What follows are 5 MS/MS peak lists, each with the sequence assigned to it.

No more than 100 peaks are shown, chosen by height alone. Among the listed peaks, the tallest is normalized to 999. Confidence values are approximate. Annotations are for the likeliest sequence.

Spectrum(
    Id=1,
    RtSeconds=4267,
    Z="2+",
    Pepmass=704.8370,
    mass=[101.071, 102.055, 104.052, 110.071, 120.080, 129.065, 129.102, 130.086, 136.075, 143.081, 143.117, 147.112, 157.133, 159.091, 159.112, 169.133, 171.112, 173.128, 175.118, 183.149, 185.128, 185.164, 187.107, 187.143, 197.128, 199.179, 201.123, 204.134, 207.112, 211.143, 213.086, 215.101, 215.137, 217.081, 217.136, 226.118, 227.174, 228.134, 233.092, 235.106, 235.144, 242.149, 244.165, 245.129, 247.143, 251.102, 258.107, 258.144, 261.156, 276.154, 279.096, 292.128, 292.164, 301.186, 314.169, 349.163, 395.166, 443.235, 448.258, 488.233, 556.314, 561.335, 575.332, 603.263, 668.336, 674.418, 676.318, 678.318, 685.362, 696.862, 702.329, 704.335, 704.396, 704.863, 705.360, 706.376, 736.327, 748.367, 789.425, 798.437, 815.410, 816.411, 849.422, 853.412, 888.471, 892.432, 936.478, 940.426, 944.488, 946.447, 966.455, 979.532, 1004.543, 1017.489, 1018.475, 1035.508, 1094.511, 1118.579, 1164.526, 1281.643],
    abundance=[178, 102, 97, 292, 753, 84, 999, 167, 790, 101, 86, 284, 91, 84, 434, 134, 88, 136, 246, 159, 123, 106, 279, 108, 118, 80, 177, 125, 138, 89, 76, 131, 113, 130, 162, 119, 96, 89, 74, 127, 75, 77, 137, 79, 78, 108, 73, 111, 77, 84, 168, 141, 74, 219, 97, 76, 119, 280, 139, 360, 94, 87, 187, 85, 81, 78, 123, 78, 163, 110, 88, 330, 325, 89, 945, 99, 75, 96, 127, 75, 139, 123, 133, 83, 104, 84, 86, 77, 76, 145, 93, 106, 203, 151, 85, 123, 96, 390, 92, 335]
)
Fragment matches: y1 +K at 147.11; y2 +E at 276.15; y4 +PD at 488.23; y5 +D at 603.26; y6 +V at 702.33; y7 +L at 815.41; y8 +M at 946.45; y9 +A at 1017.49; b2 +YD at 279.10; y1-H2O at 129.10; y1-NH3 at 130.09; y2-H2O at 258.14; a2 at 251.10; immonium E at 102.06; immonium M at 104.05; immonium Y at 136.08; y7 iso1 at 816.41
Putative peptide: YDIAMLVDPDEK
Match confidence: high, 99%
Also possible: none in contention
Bond coverage: 9 of 11 | Organism: Vibrio cholerae | Precursor neutral mass: 1407.659 Da

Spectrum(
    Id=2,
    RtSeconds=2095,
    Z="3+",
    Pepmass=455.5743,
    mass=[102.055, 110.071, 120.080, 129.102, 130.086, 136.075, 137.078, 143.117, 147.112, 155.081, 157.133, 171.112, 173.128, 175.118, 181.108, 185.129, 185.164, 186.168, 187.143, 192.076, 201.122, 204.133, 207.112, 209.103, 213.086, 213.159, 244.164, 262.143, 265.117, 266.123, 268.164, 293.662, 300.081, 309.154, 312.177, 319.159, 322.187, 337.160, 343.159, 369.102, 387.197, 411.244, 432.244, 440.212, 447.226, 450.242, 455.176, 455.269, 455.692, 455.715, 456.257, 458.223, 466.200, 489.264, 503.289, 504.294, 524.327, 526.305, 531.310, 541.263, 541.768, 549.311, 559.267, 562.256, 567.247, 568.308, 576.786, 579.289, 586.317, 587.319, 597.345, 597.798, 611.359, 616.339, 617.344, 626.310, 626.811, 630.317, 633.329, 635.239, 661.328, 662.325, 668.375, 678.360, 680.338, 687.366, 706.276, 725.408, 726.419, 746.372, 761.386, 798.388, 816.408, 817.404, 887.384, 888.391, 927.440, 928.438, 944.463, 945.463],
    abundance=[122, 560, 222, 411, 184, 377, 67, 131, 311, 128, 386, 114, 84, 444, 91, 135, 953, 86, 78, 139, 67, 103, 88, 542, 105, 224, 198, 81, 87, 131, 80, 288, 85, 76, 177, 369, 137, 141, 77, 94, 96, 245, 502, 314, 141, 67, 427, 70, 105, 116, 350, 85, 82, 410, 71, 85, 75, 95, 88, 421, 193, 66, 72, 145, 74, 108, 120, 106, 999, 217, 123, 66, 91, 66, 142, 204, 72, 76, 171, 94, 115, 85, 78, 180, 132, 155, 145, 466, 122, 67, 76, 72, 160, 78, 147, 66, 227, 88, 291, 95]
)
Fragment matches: y1 +K at 147.11; y3 +GD at 319.16; y4 +L at 432.24; y5 +G at 489.26; y6 +P at 586.32; y6²⁺ at 293.66; y7 +T at 687.37; y8 +E at 816.41; y9 +Q at 944.46; y10²⁺ +H at 541.26; y11²⁺ +A at 576.79; y12²⁺ +L at 633.33; b2 +VL at 213.16; b5 +AHQ at 549.31; b6 +E at 678.36; y1-H2O at 129.10; y1-NH3 at 130.09; y6-H2O at 568.31; y8-H2O at 798.39; y9-NH3 at 927.44; b6-NH3 at 661.33; b7-H2O at 761.39; a2 at 185.16; internal GL-CO at 143.12; internal PG at 155.08; internal LA-CO at 157.13; internal GL at 171.11; internal AH-CO at 181.11; internal LA at 185.13; internal AH at 209.10; internal HQ at 266.12; internal PGL at 268.16; internal LAH at 322.19; internal AHQ at 337.16; internal GLGD at 343.16; internal PGLGD at 440.21; internal LAHQ at 450.24; internal AHQE at 466.20; immonium E at 102.06; immonium H at 110.07; a2 iso1 at 186.17; y10²⁺ iso1 at 541.77; y6 iso1 at 587.32; b6-NH3 iso1 at 662.33; y8 iso1 at 817.40; y9-NH3 iso1 at 928.44; y9 iso1 at 945.46
Putative peptide: VLAHQETPGLGDK
Match confidence: high, 99%
Also possible: none in contention
Bond coverage: 11 of 12 | Organism: Vibrio cholerae | Precursor neutral mass: 1363.701 Da

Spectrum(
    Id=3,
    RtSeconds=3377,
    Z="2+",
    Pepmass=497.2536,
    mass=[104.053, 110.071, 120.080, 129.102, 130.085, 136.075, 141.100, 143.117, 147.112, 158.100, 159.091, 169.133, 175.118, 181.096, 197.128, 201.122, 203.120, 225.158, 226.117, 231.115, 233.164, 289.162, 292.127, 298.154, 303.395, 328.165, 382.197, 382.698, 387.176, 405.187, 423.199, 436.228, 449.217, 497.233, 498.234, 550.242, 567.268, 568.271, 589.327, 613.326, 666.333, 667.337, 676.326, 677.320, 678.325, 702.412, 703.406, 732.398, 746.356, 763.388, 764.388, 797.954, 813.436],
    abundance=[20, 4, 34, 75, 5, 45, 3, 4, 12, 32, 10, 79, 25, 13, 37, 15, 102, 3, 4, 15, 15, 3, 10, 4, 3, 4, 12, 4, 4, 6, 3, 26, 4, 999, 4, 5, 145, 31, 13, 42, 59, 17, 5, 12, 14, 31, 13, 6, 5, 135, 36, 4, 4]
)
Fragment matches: y1 +R at 175.12; y2 +N at 289.16; y3 +F at 436.23; y4 +M at 567.27; y5 +V at 666.33; y6 +P at 763.39; y6²⁺ at 382.20; b2 +MV at 231.12; b3 +P at 328.17; y4-NH3 at 550.24; y6-NH3 at 746.36; a2 at 203.12; internal VP-CO at 169.13; internal VP at 197.13; immonium M at 104.05; immonium F at 120.08; y6²⁺ iso1 at 382.70; y4 iso1 at 568.27; y5 iso1 at 667.34; y6 iso1 at 764.39
Putative peptide: MVPVMFNR
Match confidence: high, 99%
Also possible: none in contention
Bond coverage: 6 of 7 | Organism: Vibrio cholerae | Precursor neutral mass: 992.493 Da

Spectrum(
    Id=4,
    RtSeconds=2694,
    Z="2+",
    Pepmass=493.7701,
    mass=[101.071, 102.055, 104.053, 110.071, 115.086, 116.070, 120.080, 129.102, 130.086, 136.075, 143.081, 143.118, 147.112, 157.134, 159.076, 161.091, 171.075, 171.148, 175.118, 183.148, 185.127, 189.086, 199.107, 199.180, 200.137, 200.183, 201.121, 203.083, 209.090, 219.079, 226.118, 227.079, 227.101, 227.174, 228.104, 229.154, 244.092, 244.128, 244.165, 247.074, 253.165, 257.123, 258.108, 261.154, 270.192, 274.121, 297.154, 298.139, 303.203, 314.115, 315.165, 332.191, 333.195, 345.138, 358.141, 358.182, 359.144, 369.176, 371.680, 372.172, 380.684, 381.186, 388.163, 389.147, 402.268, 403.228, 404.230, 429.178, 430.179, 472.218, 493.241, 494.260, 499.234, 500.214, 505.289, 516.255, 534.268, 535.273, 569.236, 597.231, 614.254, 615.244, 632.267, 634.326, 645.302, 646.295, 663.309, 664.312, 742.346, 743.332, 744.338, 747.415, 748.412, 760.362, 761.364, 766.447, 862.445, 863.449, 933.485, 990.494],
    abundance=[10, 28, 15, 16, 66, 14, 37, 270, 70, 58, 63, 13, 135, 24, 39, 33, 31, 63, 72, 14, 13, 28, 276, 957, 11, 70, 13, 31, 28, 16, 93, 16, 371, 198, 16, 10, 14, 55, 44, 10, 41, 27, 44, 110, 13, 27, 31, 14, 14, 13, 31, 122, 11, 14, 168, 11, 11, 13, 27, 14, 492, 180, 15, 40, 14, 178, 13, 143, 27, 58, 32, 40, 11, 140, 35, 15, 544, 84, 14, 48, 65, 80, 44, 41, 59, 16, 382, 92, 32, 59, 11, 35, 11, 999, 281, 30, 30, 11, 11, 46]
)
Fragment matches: y1 +K at 147.11; y2 +N at 261.15; y3 +A at 332.19; y4 +A at 403.23; y5 +M at 534.27; y6 +E at 663.31; y7 +P at 760.36; y7²⁺ at 380.68; b2 +LL at 227.17; y1-H2O at 129.10; y1-NH3 at 130.09; y2-NH3 at 244.13; y3-NH3 at 315.17; y6-H2O at 645.30; y7-H2O at 742.35; y7-NH3 at 743.33; y7-H2O²⁺ at 371.68; y7-NH3²⁺ at 372.17; a2 at 199.18; internal AA-CO at 115.09; internal AA at 143.08; internal PE-CO at 199.11; internal MA at 203.08; internal PE-H2O at 209.09; internal PE at 227.10; internal AAN at 257.12; internal MAA at 274.12; internal PEM at 358.14; internal MAAN at 388.16; internal PEMA at 429.18; internal PEMAA at 500.21; internal PEMAAN at 614.25; immonium E at 102.06; immonium M at 104.05; a2 iso1 at 200.18; internal PE iso1 at 228.10; y3 iso1 at 333.20; internal PEM iso1 at 359.14; y7²⁺ iso1 at 381.19; y4 iso1 at 404.23; internal PEMA iso1 at 430.18; y5 iso1 at 535.27; y6 iso1 at 664.31; y7-NH3 iso1 at 744.34; y7 iso1 at 761.36
Putative peptide: LLPEMAANK
Match confidence: high, 99%
Also possible: none in contention
Bond coverage: 7 of 8 | Organism: Vibrio cholerae | Precursor neutral mass: 985.526 Da

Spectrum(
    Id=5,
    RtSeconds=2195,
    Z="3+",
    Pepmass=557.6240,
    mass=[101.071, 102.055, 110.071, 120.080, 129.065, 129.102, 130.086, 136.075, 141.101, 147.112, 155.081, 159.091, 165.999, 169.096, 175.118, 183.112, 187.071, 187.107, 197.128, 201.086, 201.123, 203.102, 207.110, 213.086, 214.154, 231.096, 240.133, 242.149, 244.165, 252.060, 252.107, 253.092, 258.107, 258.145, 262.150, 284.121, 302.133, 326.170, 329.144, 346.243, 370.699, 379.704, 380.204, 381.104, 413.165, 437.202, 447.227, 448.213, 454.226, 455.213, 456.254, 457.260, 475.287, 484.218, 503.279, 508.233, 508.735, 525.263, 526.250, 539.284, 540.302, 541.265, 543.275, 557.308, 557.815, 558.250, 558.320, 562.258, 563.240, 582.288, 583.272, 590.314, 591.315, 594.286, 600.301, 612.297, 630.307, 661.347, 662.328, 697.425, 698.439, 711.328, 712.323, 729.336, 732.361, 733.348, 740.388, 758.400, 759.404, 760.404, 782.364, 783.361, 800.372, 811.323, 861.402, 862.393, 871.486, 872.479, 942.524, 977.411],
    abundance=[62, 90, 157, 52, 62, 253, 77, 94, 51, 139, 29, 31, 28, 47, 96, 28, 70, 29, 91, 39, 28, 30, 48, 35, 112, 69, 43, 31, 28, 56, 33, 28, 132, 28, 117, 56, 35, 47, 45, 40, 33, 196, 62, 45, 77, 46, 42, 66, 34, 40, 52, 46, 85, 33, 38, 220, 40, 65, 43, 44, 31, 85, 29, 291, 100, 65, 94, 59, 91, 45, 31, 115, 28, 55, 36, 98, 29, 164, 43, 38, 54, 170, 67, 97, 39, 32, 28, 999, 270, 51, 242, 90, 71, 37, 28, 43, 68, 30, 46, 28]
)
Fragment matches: y1 +K at 147.11; y3 +KA at 346.24; y4 +E at 475.29; y5 +D at 590.31; y6 +A at 661.35; y7 +P at 758.40; y7²⁺ at 379.70; y8 +L at 871.49; y9 +A at 942.52; b2 +QI at 242.15; b5 +TEA at 543.28; b6 +G at 600.30; b7 +E at 729.34; b8 +A at 800.37; y1-H2O at 129.10; y1-NH3 at 130.09; y2-NH3 at 201.12; y7-H2O at 740.39; y7-H2O²⁺ at 370.70; b3-NH3 at 326.17; b4-H2O at 454.23; b4-NH3 at 455.21; b5-H2O at 525.26; b5-NH3 at 526.25; b6-H2O at 582.29; b6-NH3 at 583.27; b7-H2O at 711.33; b8-H2O at 782.36; a1 at 101.07; a2 at 214.15; internal AG at 129.07; internal PA-CO at 141.10; internal PA at 169.10; internal GE at 187.07; internal EA at 201.09; internal TE-CO at 203.10; internal TE-H2O at 213.09; internal TE at 231.10; internal EK-H2O at 240.13; internal EAG at 258.11; internal EK at 258.15; internal PAD at 284.12; internal TEA at 302.13; internal AGEA at 329.14; internal PADE at 413.17; internal PADEKA at 612.30; immonium E at 102.06; y7²⁺ iso1 at 380.20; y5 iso1 at 591.32; y7 iso1 at 759.40; y7 iso2 at 760.40; b8-H2O iso1 at 783.36
Putative peptide: QITEAGEALPADEKAK
Match confidence: high, 99%
Also possible: none in contention
Bond coverage: 11 of 15 | Organism: Vibrio cholerae | Precursor neutral mass: 1669.850 Da

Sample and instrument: Source organism: Vibrio cholerae O1 biovar El Tor str. N16961. Co-immunoprecipitation proteomics to identify proteins binding the small protein VcdP in Vibrio cholerae. Wild-type cells carrying an empty vector control or a SPA-tagged VcdP over-expression plasmid were pulled down with anti-FLAG antibody, in three replicates each. Sample conditions: material: cell lysate immunoprecipitate; genotype: wild type with SPA-tagged vcdP over-expression plasmid; treatment: anti-FLAG pull-down; medium: LB; time: mid-log phase. Proteolysis was carried out with trypsin. Acquired on Q Exactive Plus with HCD.